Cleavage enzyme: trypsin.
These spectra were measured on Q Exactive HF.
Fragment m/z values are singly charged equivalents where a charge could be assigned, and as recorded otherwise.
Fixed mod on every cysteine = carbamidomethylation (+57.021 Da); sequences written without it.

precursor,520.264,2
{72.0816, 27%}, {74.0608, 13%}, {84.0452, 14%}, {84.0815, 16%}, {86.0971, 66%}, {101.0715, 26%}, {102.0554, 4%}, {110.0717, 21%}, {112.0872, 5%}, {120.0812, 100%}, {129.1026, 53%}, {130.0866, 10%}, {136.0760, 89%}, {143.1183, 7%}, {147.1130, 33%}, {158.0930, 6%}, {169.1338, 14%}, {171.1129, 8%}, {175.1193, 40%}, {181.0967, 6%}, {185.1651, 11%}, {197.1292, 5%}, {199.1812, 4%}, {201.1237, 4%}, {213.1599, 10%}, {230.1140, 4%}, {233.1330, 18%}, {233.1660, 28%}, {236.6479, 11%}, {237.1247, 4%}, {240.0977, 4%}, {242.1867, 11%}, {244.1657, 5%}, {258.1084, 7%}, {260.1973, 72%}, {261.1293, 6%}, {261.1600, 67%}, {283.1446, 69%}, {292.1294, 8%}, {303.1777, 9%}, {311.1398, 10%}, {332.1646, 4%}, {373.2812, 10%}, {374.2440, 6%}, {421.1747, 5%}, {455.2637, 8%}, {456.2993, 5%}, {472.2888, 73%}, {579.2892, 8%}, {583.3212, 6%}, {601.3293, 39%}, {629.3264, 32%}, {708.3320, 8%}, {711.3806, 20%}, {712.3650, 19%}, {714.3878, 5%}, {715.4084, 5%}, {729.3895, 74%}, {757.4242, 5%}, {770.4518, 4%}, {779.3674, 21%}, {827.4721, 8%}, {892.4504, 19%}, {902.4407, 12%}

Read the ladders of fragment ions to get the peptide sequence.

The neutral mass calculated from the precursor m/z 520.264 and charge 2+ is 1038.513 Da.

Starting from water plus a proton (19.018), the y series reads from the C-terminus:
y1 175.1193: +156.1015 = R
y? 472.2888: +297.1695 = a gap (residues unknown)
y? 601.3293: +129.0405 = E
y? 729.3895: +128.0602 = Q
y? 892.4504: +163.0609 = Y
How far from the last y ion to MH+? 147.07 = F

So far the sequence reads FYQE<297.1695>R, with masses in place of the unread parts.

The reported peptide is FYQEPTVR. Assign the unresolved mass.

The gap of 297.1695 is PTV, calculated 297.169.
The whole peptide comes to 1038.513 Da, against 1038.513 measured.

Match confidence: very strong, 99%
Peak annotations: 72.0816 is imm. V; 74.0608 is imm. T; 84.0452 is imm. E-H2O; 101.0715 is imm. Q; 102.0554 is imm. E; 112.0872 is imm. R-NH3; 120.0812 is imm. F; 136.0760 is imm. Y; 158.0930 is y1-NH3; 175.1193 is y1; 201.1237 is internal TV; 230.1140 is internal QE-CO; 236.6479 is y4 2+; 240.0977 is internal QE-H2O; 258.1084 is internal QE; 283.1446 is a2; 292.1294 is internal YQ; 311.1398 is b2; 421.1747 is internal YQE; 455.2637 is y4-NH3; 472.2888 is y4; 583.3212 is y5-H2O; 601.3293 is y5; 711.3806 is y6-H2O; 712.3650 is y6-NH3; 729.3895 is y6; 892.4504 is y7